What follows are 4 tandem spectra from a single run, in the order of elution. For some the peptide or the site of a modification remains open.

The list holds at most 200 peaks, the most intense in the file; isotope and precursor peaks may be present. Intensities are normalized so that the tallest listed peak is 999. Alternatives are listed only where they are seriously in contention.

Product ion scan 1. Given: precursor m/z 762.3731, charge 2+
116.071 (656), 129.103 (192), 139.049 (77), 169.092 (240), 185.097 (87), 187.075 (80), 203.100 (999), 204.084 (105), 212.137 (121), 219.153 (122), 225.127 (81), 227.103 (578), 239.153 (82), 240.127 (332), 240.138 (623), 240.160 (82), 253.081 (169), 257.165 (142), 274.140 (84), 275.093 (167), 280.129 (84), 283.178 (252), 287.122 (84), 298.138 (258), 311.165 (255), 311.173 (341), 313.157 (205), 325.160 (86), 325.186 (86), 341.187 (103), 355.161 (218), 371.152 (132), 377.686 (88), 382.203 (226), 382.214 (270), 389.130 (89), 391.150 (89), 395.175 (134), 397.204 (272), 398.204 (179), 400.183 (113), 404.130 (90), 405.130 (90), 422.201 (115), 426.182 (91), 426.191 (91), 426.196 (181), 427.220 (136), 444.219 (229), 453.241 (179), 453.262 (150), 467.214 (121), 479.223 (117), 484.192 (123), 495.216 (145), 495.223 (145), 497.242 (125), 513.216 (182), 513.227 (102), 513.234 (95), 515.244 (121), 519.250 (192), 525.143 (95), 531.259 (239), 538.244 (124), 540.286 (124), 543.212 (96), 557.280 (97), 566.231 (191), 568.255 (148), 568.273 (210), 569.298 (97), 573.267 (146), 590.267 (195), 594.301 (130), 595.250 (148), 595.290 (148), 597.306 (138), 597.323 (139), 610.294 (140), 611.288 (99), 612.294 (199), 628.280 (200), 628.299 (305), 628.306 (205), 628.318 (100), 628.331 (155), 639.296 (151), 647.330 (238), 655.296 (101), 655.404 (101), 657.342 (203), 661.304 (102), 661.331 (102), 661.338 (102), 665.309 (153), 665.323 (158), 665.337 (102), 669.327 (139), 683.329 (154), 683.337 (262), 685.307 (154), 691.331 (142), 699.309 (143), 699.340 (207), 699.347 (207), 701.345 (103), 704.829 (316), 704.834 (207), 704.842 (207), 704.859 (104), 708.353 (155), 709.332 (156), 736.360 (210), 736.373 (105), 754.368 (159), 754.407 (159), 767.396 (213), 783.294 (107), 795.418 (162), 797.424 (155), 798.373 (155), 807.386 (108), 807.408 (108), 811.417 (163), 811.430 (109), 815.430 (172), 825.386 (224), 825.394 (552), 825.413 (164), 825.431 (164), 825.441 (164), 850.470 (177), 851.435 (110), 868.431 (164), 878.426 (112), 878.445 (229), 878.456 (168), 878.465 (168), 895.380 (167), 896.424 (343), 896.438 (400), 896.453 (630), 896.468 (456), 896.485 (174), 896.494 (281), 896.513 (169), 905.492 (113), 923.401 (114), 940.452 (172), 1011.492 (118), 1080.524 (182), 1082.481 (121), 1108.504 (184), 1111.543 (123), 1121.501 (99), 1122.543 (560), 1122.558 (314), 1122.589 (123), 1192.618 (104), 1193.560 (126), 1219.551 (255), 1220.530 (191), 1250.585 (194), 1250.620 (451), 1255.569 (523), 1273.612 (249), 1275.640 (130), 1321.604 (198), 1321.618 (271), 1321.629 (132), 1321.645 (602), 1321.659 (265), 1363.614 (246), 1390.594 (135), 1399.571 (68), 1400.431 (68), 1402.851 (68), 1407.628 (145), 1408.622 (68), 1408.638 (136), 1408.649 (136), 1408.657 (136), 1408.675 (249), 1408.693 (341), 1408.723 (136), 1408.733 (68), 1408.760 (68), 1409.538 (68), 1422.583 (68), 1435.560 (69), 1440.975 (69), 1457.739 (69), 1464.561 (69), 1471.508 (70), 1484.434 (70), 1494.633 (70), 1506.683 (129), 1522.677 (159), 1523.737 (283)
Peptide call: EKGEPAAAAAPEAGASP
How sure: 99%
Calculated mass: 1522.7264 Da
Bond coverage: 12 of 16
Protein: Myristoylated alanine-rich C-kinase substrate (MARCKS, P29966)
Taxon: Homo sapiens
Fragment assignments: y2+ = 203.100, y1+ = 116.071, b10+ = 896.453, b2-H2O+ = 240.138, b15+ = 1321.645, b12+ = 1122.543, internal PAAA = 311.173, y7+ = 628.299, precursor+ = 1523.737, internal PAAAA = 382.214, b7+ = 683.337, b3-NH3+ = 298.138, b16+ = 1408.675, y6+ = 531.259, b10-H2O+ = 878.445, b4+ = 444.219, internal GEPA = 355.161, b8-H2O+ = 736.360, b16++ = 704.842, y8+ = 699.340, y4-H2O+ = 313.157, b6+ = 612.294, b14+ = 1250.585, y6-H2O+ = 513.216, y13+ = 1080.524, b4-H2O+ = 426.196, internal PAAAAA = 453.241, b9+ = 825.413, b8+ = 754.368, b7-H2O+ = 665.323, a9+ = 797.424, b6-NH3+ = 595.290, y7-H2O+ = 610.294, b13++ = 597.306, b6-H2O+ = 594.301, b13+ = 1193.560, b11++ = 497.242, b9-H2O+ = 807.408, b15++ = 661.331, y7-H2O+ iso1 = 611.288, internal PEAGAS = 513.234, b8++ = 377.686, y2-H2O+ = 185.097, y3+ = 274.140

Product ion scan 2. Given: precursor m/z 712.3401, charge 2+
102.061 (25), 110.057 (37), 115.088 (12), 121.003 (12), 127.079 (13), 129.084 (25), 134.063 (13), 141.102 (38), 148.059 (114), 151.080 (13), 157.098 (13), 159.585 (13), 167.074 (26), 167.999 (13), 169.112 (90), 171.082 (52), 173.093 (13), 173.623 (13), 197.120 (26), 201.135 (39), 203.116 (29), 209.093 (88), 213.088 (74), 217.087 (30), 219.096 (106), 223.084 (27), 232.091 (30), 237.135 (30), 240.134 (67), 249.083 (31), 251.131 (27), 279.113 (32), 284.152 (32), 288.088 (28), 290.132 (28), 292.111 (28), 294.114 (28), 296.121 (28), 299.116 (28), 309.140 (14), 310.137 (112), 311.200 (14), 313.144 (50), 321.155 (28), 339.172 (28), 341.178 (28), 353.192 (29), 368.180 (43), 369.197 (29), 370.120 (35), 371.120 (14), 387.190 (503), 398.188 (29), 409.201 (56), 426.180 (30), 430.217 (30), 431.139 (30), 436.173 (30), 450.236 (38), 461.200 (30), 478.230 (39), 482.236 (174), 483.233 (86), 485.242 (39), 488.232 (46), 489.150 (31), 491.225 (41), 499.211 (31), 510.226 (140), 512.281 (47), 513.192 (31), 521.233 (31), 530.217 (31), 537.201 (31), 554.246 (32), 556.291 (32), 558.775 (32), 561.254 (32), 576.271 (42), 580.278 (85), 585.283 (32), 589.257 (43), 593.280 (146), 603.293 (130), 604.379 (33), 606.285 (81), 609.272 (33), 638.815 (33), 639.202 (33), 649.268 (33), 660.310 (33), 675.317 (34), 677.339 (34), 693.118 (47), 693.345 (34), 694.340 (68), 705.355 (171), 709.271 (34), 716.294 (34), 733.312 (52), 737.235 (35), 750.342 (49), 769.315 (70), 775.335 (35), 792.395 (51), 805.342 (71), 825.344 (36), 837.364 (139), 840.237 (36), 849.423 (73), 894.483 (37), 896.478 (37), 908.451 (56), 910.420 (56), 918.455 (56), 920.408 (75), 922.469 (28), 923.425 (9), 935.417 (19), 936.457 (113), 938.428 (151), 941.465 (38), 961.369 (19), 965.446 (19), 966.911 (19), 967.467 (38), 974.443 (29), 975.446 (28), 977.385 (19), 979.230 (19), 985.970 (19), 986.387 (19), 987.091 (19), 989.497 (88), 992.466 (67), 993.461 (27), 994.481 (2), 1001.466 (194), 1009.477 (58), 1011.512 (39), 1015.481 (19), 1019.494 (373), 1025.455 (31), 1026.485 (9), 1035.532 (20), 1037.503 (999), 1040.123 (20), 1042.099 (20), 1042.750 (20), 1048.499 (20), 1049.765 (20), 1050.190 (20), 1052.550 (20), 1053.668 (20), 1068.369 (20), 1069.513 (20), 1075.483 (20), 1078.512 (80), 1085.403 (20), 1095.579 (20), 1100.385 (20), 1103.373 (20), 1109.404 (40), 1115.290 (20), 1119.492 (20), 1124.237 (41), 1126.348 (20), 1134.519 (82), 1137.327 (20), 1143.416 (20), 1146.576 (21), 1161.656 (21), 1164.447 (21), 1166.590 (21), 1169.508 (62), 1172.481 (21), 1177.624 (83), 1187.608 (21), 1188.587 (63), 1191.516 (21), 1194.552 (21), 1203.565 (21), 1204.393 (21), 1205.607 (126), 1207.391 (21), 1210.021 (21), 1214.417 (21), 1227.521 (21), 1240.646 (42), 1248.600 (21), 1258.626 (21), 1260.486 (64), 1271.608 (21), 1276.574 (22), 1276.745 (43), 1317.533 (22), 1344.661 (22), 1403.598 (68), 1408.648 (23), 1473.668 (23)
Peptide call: VPPDPAQSGSTPAAE
How sure: 99%
Calculated mass: 1422.6627 Da
Bond coverage: 10 of 14
Protein: Integral membrane protein DGCR2/IDD (DGCR2, P98153)
Taxon: Homo sapiens
Fragment assignments: b11+ = 1037.503, y4+ = 387.190, b11-H2O+ = 1019.494, b7+ = 705.355, b13+ = 1205.607, y1+ = 148.059, b10+ = 936.457, internal PPD = 310.137, y2+ = 219.096, b12+ = 1134.519, internal PPDPAQ = 606.285, b9+ = 849.423, internal PAA = 240.134, b13-NH3+ = 1188.587, b10-H2O+ = 918.455, b4+ = 409.201, a10+ = 908.451, b8+ = 792.395, y5+ = 488.232, internal PPDPA = 478.230, b8-NH3+ = 775.335, internal SGS = 232.091, internal TPAA = 341.178, y3+ = 290.132, b14+ = 1276.574, b14-H2O+ = 1258.626, y13+ = 1227.521, b13-H2O+ = 1187.608, y11+ = 1015.481

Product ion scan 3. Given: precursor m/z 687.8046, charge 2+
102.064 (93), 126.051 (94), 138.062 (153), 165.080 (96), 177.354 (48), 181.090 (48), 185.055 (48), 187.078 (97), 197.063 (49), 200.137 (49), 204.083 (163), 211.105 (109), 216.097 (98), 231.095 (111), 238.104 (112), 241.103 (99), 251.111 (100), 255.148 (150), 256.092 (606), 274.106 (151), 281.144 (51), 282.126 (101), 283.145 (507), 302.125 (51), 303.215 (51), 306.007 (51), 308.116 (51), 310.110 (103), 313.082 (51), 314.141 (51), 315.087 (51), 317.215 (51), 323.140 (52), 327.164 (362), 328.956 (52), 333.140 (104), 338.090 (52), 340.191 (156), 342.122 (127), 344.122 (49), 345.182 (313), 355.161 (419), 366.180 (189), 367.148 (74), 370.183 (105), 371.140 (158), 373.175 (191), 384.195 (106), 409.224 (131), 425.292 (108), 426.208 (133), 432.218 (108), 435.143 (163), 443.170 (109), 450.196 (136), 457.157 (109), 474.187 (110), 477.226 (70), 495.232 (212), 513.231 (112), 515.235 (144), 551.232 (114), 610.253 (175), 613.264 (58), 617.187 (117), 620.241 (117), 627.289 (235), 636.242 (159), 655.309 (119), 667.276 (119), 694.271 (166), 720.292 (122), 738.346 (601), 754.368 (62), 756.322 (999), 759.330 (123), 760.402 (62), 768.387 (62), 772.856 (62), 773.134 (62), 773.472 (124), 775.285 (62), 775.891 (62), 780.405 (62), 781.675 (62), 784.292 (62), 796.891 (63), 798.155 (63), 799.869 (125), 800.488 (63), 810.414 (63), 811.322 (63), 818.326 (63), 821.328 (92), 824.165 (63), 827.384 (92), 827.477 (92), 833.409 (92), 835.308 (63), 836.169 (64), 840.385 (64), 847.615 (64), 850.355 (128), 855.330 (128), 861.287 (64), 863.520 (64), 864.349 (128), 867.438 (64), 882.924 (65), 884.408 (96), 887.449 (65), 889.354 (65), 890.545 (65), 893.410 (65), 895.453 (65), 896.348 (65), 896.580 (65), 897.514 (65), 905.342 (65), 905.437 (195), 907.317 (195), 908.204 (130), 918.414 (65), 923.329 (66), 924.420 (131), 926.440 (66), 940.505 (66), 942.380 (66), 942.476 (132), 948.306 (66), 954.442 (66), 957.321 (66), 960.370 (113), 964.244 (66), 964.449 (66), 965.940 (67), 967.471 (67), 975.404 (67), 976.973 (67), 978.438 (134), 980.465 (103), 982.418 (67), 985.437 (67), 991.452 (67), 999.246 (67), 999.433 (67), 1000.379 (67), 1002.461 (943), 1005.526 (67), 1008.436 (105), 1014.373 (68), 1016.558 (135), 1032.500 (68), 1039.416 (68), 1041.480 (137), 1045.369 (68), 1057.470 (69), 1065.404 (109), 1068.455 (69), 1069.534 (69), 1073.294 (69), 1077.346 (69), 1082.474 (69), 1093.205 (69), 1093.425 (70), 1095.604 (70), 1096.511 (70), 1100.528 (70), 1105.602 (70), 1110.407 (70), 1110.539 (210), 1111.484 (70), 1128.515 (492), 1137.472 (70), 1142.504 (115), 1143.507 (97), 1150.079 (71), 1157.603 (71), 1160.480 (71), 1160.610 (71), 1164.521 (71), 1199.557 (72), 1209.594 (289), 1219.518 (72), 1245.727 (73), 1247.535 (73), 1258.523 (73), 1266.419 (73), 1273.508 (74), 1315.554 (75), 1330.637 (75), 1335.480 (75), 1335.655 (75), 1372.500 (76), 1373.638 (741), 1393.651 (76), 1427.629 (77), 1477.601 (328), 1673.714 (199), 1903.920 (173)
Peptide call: ADSVPANTENEVE
How sure: 75%
Not ruled out: anything else [25%]
Fragment assignments: b8+ = 756.322, y9+ = 1002.461, b3-H2O+ = 256.092, b8-H2O+ = 738.346, internal PAN = 283.145, b11+ = 1128.515, b4-H2O+ = 355.161, a4+ = 345.182, b12-H2O+ = 1209.594, b4+ = 373.175, b3+ = 274.106, y6+ = 720.292, b7+ = 655.309, internal PANTE = 513.231, internal TENE = 474.187, internal PANT = 384.195, b2+ = 187.078, b11-NH3+ = 1111.484, b10+ = 999.433, y9-NH3+ = 985.437, b10-NH3+ = 982.418

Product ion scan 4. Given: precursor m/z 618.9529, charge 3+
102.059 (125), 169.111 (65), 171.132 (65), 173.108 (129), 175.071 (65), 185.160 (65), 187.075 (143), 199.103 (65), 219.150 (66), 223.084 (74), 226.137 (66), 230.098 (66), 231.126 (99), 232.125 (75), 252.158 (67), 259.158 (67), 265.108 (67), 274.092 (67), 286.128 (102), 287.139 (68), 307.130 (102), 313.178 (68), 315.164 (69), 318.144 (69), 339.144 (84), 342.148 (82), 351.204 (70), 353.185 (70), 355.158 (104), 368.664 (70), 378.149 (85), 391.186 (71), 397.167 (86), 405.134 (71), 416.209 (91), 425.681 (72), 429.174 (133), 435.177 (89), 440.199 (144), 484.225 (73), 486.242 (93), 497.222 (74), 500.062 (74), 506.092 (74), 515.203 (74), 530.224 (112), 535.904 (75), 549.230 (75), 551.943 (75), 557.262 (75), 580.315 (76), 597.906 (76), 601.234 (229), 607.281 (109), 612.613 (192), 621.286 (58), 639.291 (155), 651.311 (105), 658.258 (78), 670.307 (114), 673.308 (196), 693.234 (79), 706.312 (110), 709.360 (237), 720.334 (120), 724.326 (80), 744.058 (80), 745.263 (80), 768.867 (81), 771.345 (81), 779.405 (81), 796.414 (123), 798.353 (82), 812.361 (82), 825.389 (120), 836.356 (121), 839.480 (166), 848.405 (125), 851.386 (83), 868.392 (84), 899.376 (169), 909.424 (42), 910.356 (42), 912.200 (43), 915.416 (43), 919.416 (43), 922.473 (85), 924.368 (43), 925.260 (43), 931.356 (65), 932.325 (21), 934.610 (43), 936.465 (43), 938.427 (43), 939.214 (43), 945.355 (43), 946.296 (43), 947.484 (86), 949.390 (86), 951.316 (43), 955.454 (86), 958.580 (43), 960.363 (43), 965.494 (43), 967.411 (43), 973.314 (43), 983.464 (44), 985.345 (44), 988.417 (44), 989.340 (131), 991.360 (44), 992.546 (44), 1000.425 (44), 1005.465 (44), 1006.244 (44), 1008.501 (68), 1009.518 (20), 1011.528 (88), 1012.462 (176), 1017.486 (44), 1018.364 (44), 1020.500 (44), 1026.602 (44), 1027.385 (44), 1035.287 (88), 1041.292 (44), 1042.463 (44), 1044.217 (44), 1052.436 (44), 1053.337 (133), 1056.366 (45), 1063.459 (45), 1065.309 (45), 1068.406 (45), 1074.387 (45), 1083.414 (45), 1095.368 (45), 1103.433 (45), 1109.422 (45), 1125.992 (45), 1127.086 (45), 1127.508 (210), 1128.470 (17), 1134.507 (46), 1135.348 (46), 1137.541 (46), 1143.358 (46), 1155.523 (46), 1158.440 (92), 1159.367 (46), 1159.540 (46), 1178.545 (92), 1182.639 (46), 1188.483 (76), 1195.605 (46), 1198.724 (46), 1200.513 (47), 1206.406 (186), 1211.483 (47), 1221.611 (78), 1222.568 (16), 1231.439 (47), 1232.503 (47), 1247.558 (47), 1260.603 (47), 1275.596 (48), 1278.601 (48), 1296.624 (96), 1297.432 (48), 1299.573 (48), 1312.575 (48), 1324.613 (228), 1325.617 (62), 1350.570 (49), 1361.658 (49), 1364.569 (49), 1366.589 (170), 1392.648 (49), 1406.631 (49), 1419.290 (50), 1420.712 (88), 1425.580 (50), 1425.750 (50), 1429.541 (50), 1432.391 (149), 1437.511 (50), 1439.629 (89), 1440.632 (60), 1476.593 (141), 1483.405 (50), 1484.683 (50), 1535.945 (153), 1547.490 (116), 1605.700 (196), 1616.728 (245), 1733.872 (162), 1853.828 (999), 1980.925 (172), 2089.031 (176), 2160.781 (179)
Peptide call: RPGPTAESASGPSEDPSVN
How sure: 90%
Calculated mass: 1853.8391 Da
Bond coverage: 9 of 18
Protein: Sequestosome-1 (SQSTM1, Q13501)
Taxon: Homo sapiens
Fragment assignments: b7+ = 709.360, b14+ = 1324.613, b17-H2O+ = 1605.700, b8+ = 796.414, b15++ = 720.334, a14+ = 1296.624, b13-NH3+ = 1178.545, y4+ = 416.209, b15+ = 1439.629, b17++ = 812.361, b16++ = 768.867, b6+ = 580.315, y2+ = 232.125, b11-H2O++ = 497.222, b14+ iso1 = 1325.617, b15+ iso1 = 1440.632, b13+ = 1195.605, y11-NH3+ = 1042.463, y10+ = 988.417, b10-H2O+ = 936.465, y12-H2O+ = 1128.470

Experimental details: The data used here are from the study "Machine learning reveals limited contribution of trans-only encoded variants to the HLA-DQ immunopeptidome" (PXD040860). The sample was obtained from Homo sapiens. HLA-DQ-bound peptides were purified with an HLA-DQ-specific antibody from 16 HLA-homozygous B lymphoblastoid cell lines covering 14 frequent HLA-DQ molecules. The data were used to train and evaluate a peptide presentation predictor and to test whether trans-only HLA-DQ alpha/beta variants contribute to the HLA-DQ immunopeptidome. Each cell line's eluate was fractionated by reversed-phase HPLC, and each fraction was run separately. Conditions of this sample: run type: fraction series; strain: IHW09031; material: HLA-homozygous B lymphoblastoid cells; medium: RPMI with 15% fetal bovine serum and sodium pyruvate; extract: HLA-DQ-bound peptides (SPVL3 antibody affinity eluate); fraction: RP-HPLC fraction 15. There was no protease digestion in this experiment. Measurements were performed with TripleTOF 5600 as the instrument.